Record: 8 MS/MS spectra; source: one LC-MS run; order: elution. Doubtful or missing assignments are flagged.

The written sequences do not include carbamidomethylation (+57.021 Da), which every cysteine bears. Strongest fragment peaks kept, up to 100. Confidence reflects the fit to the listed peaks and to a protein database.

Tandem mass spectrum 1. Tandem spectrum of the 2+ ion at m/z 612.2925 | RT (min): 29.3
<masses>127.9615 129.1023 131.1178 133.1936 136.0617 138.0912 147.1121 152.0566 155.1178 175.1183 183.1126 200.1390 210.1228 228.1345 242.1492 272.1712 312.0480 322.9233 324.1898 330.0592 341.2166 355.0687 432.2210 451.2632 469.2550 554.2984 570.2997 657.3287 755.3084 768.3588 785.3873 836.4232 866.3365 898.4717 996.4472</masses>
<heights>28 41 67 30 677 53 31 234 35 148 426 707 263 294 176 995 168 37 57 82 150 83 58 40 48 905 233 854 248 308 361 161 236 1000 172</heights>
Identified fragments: 175.1183 = y1 +R; 272.1712 = y2 +P; 755.3084 = y6; 996.4472 = y8 +LQ; 228.1345 = b2 +QV; 341.2166 = b3 +L; 469.2550 = y4-H3PO4; 570.2997 = y5-H3PO4; 657.3287 = y6-H3PO4; 785.3873 = y7-H3PO4; 866.3365 = y7-NH3; 898.4717 = y8-H3PO4; 210.1228 = b2-H2O; 324.1898 = b3-NH3; 451.2632 = b4-H2O; 200.1390 = a2; 242.1492 = int. LQ
Peptide matches:
  QVLQSTQS[+79.9663]PR - 95%
PTMs: phosphorylation on S8
Bonds covered: 5 of 9
Protein: PALM2-AKAP2 fusion protein (PALM2AKAP2, Q9Y2D5)

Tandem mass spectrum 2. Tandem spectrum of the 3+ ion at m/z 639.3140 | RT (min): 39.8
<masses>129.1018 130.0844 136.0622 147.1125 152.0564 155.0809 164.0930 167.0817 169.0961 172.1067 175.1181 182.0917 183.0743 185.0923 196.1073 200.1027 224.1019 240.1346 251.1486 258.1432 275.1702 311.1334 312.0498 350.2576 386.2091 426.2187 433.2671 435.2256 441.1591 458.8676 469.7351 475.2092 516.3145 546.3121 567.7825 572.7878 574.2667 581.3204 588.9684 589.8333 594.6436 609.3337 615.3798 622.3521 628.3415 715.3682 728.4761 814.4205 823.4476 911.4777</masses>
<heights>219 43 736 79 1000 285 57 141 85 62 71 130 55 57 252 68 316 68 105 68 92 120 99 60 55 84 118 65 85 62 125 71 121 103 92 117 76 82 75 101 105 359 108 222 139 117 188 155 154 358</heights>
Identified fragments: 147.1125 = y1 +K; 275.1702 = y2 +Q; 516.3145 = y4 +LQ; 615.3798 = y5 +V; 728.4761 = y6 +L; 433.2671 = y7 2+ +H; 546.3121 = y9 2+ +PE; 200.1027 = b2 +QA; 129.1018 = y1-H2O; 130.0844 = y1-NH3; 258.1432 = y2-NH3; 386.2091 = y3-NH3; 182.0917 = b2-H2O; 183.0743 = b2-NH3; 311.1334 = b3-NH3; 172.1067 = a2
Peptide matches:
  QAQTQTS[+79.9663]PEHLVLQQK - 45%
  QAQT[+79.9663]QTSPEHLVLQQK - 30%
  QAQTQT[+79.9663]SPEHLVLQQK - 20%
The site of the modification is ambiguous.
Protein: Cip1-interacting zinc finger protein (CIZ1, Q9ULV3)

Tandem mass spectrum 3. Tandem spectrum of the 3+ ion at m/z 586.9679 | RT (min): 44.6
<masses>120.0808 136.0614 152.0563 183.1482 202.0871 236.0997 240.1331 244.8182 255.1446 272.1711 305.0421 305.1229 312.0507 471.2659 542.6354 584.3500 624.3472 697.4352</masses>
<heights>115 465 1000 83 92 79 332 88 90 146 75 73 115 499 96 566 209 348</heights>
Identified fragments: 272.1711 = y2 +PR; 471.2659 = y4 +AQ; 584.3500 = y5 +L; 697.4352 = y6 +L; 624.3472 = b6; 255.1446 = y2-NH3
Peptide matches:
  RAELPGSSS[+79.9663]PLLAQPR - 60%
  RAELPGSS[+79.9663]SPLLAQPR - 15%
  RAELPGS[+79.9663]SSPLLAQPR - 10%
The site of the modification is ambiguous.
Protein: Rho GTPase-activating protein 39 (ARHGAP39, Q9C0H5)

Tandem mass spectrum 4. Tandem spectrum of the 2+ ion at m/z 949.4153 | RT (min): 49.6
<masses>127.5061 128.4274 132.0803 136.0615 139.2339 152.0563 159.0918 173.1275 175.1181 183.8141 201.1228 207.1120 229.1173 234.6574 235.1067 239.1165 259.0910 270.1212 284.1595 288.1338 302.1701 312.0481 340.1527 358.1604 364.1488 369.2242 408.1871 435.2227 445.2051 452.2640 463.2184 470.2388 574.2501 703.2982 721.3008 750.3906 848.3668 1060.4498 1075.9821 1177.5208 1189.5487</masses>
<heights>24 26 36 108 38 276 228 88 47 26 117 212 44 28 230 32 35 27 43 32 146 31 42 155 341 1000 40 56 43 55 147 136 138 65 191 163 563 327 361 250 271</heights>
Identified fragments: 175.1181 = y1 +R; 369.2242 = y3 +PP; 848.3668 = y7; 1177.5208 = y10 +VET; 235.1067 = b2 +SF; 364.1488 = b3 +E; 463.2184 = b4 +V; 721.3008 = b6 +EE; 452.2640 = y4-H3PO4; 750.3906 = y7-H3PO4; 1060.4498 = y9-H2O; 445.2051 = b4-H2O; 574.2501 = b5-H2O; 207.1120 = a2; 435.2227 = a4; 201.1228 = int. EV-CO; 229.1173 = int. EV; 259.0910 = int. EE; 358.1604 = int. EVE
Peptide matches:
  SFEVEEVETPNST[+79.9663]PPR - 95%
PTMs: phosphorylation on T13
Bonds covered: 7 of 15
Protein: Septin-9 (SEPTIN9, Q9UHD8)

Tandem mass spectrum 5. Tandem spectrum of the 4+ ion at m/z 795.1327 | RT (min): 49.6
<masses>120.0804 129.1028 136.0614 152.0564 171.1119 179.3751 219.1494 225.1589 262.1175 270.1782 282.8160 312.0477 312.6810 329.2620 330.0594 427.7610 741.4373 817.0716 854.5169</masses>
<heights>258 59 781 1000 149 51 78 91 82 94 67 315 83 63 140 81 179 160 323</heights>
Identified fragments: 741.4373 = y6; 854.5169 = y7 +I; 427.7610 = y7 2+; 171.1119 = b2 +IG; 270.1782 = b3 +V; 129.1028 = y1-H2O; 120.0804 = imm. F
Peptide matches:
  IGVFNTSGGSHSGQNS[+79.9663]GTLNGGDVINLRPNK - 10%
  IGVFNTSGGSHS[+79.9663]GQNSGTLNGGDVINLRPNK - 10%
  IGVFNTSGGS[+79.9663]HSGQNSGTLNGGDVINLRPNK - 10%
  IGVFNTS[+79.9663]GGSHSGQNSGTLNGGDVINLRPNK - 10%
The site of the modification is ambiguous.

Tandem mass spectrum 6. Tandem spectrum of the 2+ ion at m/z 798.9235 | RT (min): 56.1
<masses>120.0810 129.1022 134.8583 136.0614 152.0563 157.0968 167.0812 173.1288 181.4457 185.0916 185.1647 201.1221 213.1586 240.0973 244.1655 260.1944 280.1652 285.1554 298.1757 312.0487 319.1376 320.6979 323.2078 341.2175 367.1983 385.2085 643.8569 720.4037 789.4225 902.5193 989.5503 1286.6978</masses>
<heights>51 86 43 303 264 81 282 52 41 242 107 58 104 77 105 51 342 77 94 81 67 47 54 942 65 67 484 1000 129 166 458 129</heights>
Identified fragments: 244.1655 = y2 +PK; 341.2175 = y3 +P; 720.4037 = y7; 213.1586 = b2 +VL; 129.1022 = y1-H2O; 323.2078 = y3-H2O; 789.4225 = y8-H3PO4; 902.5193 = y9-H3PO4; 989.5503 = y10-H3PO4; 1286.6978 = y13-H3PO4; 643.8569 = y13-H3PO4 2+; 185.1647 = a2; 157.0968 = int. PS-CO; 167.0812 = int. PS-H2O; 173.1288 = int. SI-CO; 185.0916 = int. PS; 201.1221 = int. SI; 280.1652 = int. LPS-H2O; 298.1757 = int. LPS; 385.2085 = int. PSIS
Peptide matches:
  VLPSISLS[+79.9663]PGPQPPK - 99%
PTMs: phosphorylation on S8
Bonds covered: 4 of 14
Protein: Cell cycle checkpoint control protein RAD9A (RAD9A, Q99638)

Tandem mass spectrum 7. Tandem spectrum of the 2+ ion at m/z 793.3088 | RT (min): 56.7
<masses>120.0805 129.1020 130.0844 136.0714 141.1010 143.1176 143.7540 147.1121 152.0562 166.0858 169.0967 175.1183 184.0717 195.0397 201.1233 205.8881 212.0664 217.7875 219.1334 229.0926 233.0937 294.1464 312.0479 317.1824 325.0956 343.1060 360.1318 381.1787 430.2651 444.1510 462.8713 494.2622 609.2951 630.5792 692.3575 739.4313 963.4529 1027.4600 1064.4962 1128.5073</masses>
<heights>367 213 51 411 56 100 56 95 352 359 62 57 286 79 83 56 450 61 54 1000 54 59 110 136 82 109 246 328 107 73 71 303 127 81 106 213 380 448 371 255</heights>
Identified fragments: 147.1121 = y1 +K; 294.1464 = y2 +M[+15.9949]; 381.1787 = y3 +S; 494.2622 = y4 +L; 229.0926 = b2 +NN; 360.1318 = b3 +M; 129.1020 = y1-H2O; 130.0844 = y1-NH3; 317.1824 = y3-CH4SO; 430.2651 = y4-CH4SO; 692.3575 = y6-CH4SO; 1027.4600 = y9-H3PO4; 1128.5073 = y10-H3PO4; 212.0664 = b2-NH3; 343.1060 = b3-NH3; 444.1510 = b4-NH3; 201.1233 = int. LS; 233.0937 = int. MT; 120.0805 = imm. F
Peptide matches:
  NNMTAS[+79.9663]MFDLSM[+15.9949]K - 98%
PTMs: phosphorylation on S6 and oxidation on M12
Bonds covered: 6 of 12

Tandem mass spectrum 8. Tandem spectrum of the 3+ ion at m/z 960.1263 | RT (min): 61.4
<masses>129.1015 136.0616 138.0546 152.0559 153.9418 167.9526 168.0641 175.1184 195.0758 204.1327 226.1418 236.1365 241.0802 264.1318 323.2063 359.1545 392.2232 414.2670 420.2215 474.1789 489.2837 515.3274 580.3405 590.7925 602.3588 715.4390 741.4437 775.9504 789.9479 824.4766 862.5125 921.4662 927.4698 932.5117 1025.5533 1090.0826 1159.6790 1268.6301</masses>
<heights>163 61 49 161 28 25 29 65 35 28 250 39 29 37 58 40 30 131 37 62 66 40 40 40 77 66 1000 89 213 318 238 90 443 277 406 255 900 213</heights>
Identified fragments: 175.1184 = y1 +R; 515.3274 = y5; 602.3588 = y6 +S; 715.4390 = y7 +I; 862.5125 = y8 +F; 1159.6790 = y11 +PTV; 580.3405 = y11 2+; 741.4437 = y14 2+ +PPK; 359.1545 = b3 +DKD; 474.1789 = b4 +D; 775.9504 = y15-H3PO4 2+; 824.4766 = y16-H3PO4 2+; 932.5117 = y18-H3PO4 2+; 1025.5533 = y19-H3PO4 2+; 1090.0826 = y20-H3PO4 2+; 927.4698 = precursor-H3PO4 3+; 323.2063 = int. PPK
Peptide matches:
  DKDDQEWESPS[+79.9663]PPKPTVFISGVIAR - 98%
PTMs: phosphorylation on S11
Bonds covered: 9 of 24
Protein: Death-associated protein 1 (DAP, P51397)

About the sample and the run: Organism: Homo sapiens. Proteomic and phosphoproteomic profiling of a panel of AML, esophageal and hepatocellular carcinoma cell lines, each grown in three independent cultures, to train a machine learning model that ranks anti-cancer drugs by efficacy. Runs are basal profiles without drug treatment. Conditions of this sample: material: cancer cell line. Digestion was done with trypsin. Instrument used: Q Exactive Plus.